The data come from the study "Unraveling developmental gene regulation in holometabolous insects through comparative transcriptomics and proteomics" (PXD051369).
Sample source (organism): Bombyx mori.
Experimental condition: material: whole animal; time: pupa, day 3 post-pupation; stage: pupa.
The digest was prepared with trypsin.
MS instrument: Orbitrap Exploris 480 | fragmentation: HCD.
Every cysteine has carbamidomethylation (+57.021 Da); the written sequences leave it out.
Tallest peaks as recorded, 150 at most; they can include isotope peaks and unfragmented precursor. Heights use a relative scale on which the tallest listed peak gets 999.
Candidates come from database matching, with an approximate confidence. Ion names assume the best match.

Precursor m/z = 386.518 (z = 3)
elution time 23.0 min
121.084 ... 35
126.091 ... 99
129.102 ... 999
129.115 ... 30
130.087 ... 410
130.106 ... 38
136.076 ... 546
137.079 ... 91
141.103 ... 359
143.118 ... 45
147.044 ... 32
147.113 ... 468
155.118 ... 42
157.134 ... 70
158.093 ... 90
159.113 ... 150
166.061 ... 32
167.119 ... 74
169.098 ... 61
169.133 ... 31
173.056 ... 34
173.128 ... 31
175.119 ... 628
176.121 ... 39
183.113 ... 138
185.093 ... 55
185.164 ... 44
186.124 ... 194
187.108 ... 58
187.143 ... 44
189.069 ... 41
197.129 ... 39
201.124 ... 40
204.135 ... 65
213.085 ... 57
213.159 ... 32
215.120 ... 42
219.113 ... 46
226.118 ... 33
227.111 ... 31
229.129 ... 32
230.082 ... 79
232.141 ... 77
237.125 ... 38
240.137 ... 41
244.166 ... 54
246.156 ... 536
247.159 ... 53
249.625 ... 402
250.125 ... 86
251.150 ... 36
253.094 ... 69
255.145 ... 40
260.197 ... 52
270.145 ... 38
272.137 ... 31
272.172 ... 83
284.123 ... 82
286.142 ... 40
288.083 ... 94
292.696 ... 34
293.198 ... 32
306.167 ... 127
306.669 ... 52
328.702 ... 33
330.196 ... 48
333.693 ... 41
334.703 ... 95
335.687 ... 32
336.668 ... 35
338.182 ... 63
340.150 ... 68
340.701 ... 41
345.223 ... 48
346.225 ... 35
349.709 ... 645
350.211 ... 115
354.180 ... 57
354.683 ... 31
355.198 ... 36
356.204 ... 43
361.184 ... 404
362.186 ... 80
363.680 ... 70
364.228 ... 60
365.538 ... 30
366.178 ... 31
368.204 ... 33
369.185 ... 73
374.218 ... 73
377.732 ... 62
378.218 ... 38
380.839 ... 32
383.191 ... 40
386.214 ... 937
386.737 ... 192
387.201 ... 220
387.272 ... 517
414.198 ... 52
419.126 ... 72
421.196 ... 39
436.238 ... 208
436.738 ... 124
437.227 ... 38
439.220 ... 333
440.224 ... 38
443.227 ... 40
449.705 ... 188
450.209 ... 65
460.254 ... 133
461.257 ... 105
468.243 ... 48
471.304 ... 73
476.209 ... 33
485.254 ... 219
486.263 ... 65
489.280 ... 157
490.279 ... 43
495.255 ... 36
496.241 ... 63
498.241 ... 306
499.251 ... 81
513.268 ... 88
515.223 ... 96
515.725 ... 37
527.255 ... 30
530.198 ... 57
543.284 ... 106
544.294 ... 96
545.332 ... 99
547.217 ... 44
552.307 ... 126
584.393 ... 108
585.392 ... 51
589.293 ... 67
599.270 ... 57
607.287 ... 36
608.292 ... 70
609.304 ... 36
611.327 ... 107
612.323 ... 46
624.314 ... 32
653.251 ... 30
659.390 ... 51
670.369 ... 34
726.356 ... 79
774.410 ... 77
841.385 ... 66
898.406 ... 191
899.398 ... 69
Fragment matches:
immonium R: 129.115
y1-NH3+: 158.093
y1+: 175.119
y1+ M+1: 176.121
y2-NH3+: 229.129
y2+: 246.156
y2+ M+1: 247.159
y4++: 249.625
y4++ M+1: 250.125
int GDD: 288.083
y5++: 306.167
y5++ M+1: 306.669
y3+: 361.184
y3+ M+1: 362.186
y6++: 363.680
int DLH: 366.178
prec-NH3+++: 380.839
int MGDD: 419.126
y7++: 421.196
y8++: 449.705
y8++ M+1: 450.209
y4+: 498.241
y9++: 515.223
y9++ M+1: 515.725
b5-NH3+: 530.198
b5+: 547.217
y5+: 611.327
y6+: 726.356
y7+: 841.385
y8+: 898.406
First choice: KMGDDLHDAR - 99%
Modified residues: none
Monoisotopic mass: 1156.5295 Da
Intensity explained: 25%
Cleavages seen: 9 of 9
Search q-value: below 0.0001
Source protein: Paramyosin (100174848, B3VTP0)
Position in protein: 429-438
Species: Bombyx mori
Precursor neutral mass: 1156.532 Da
Stretches of unproven order: none